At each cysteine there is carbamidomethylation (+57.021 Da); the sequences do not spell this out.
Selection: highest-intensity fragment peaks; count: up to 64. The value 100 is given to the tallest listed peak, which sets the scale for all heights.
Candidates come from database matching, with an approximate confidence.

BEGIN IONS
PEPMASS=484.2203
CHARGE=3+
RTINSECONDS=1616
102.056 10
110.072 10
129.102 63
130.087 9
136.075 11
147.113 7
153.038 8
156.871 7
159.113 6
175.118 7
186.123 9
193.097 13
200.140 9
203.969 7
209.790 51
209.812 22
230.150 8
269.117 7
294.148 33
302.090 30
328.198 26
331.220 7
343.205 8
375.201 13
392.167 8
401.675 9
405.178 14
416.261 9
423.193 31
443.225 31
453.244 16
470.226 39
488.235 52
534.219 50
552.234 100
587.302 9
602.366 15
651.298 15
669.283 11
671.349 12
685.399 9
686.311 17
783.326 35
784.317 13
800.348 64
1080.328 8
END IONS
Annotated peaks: 147.113 [y1], 294.148 [y2], 423.193 [y3], 552.234 [y4], 651.298 [y5], 200.140 [b2], 328.198 [b3], 443.225 [b4], 686.311 [b6], 800.348 [b7], 129.102 [y1-H2O], 130.087 [y1-NH3], 230.150 [y2-CH4SO], 405.178 [y3-H2O], 488.235 [y4-CH4SO], 534.219 [y4-H2O], 587.302 [y5-CH4SO], 669.283 [b6-NH3], 783.326 [b7-NH3], 392.167 [b7-NH3++], 102.056 [E immonium]
Rank 1: KAQDENNVEEM[+15.9949]K, probability 99%
Molecular formula: C57H95N17O25S
Intensity explained: 64%
Bonds covered: 9 of 11
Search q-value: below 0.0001
Protein: Chaperone protein DnaK (dnaK, A0A3Q8CM07)
Taxon: Liquorilactobacillus hordei
Neutral mass: 1449.639 Da

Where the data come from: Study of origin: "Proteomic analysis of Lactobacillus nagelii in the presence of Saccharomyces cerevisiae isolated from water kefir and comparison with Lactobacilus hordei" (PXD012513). The sample: organism: Liquorilactobacillus hordei; strain: TMW 1.1822; material: whole culture cells; treatment: none (single culture); time: 10 hour; medium: water kefir medium. The enzyme used for digestion was trypsin. Mass spectrometer: Q Exactive HF. Fragmentation method: HCD.